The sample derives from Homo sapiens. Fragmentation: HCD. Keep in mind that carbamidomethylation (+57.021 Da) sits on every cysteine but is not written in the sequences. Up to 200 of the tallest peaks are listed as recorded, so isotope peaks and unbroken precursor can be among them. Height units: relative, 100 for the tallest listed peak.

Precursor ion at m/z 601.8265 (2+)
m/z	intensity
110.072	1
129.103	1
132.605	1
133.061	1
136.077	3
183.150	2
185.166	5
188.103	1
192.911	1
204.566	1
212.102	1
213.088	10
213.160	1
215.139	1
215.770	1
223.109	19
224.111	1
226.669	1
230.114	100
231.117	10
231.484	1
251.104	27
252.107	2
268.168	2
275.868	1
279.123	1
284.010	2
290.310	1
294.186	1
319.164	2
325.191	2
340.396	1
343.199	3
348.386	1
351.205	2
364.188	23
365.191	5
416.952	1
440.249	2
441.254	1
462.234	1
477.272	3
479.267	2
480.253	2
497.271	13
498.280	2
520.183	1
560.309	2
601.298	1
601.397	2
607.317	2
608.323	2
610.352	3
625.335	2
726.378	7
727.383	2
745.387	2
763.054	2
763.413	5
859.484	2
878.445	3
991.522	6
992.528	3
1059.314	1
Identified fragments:
| m/z | ion |
|---|---|
| 133.06 | y1 +N |
| 230.11 | y2 +P |
| 343.20 | y3 +L |
| 440.25 | y4 +P |
| 497.27 | y5 +G |
| 625.34 | y6 +Q |
| 726.38 | y7 +T |
| 251.10 | b2 +SY |
| 364.19 | b3 +I |
| 477.27 | b4 +L |
| 212.10 | y2-H2O |
| 213.09 | y2-NH3 |
| 325.19 | y3-H2O |
| 560.31 | b5-H2O |
| 745.39 | b7-H2O |
| 223.11 | a2 |
| 215.14 | internal LT |
| 268.17 | internal GPL |
| 136.08 | imm Y |
| 224.11 | a2 13C |
| 231.12 | y2 13C |
| 252.11 | b2 13C |
| 365.19 | b3 13C |
| 727.38 | y7 13C |
Possible peptides:
#1 SYILTQGPLPN | 99%
Modified residues: none | Formula: C55H87N13O17 | Precursor error: +3.5 ppm | Cleavages seen: 9 of 10